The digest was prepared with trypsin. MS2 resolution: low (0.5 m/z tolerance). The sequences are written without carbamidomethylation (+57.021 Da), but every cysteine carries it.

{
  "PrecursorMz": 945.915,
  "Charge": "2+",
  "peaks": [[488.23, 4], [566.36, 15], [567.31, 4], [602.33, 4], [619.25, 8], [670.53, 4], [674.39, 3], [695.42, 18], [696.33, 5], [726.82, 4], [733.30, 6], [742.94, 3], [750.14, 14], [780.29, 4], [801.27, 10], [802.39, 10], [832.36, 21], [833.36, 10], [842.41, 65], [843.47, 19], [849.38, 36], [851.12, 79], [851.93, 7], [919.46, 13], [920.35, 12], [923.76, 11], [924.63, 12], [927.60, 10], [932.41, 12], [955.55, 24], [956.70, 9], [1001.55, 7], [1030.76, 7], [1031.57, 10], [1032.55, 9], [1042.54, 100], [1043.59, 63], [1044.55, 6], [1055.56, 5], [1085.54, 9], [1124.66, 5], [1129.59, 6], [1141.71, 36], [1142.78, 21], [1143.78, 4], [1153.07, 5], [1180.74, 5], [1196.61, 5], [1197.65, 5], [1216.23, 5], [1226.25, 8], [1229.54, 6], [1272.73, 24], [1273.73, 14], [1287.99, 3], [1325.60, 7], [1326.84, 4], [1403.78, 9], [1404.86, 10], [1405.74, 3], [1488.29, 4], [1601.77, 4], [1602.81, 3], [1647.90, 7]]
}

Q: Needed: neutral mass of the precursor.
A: That works out to 1889.815 Da: (m/z − 1.00728) × 2.

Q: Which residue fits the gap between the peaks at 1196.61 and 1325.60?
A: It works out to 128.99, which fits glutamate (E) (residue mass 129.04).

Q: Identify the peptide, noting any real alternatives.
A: NEDEMM(+15.99)VAIFEYIDR (prob. 99%)

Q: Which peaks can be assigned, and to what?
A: y6 at 842.41 | y10 at 1272.73 | y7 at 955.55 | y6+i at 843.47 | y5 at 695.42 | y4 at 566.36 | y10+i at 1273.73 | b8-NH3 at 919.46 | y11+i at 1404.86 | b9-H2O at 1031.57 | y11 at 1403.78 | y7+i at 956.70 | b5 at 619.25 | y13 at 1647.90 | b11 at 1325.60 | y5+i at 696.33 | b10 at 1196.61 | y4+i at 567.31 | b5-NH3 at 602.33 | b13 at 1601.77 | b4 at 488.23 | b13+i at 1602.81

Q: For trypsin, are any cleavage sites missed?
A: Zero.

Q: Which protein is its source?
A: 5'-3' exoribonuclease 2 (XRN2, Q9H0D6, Homo sapiens), residues 73 to 87; the same sequence is also encoded elsewhere (other genes: 1).

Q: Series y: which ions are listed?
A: y4, y5, y6, y7, y10, y11 and y13.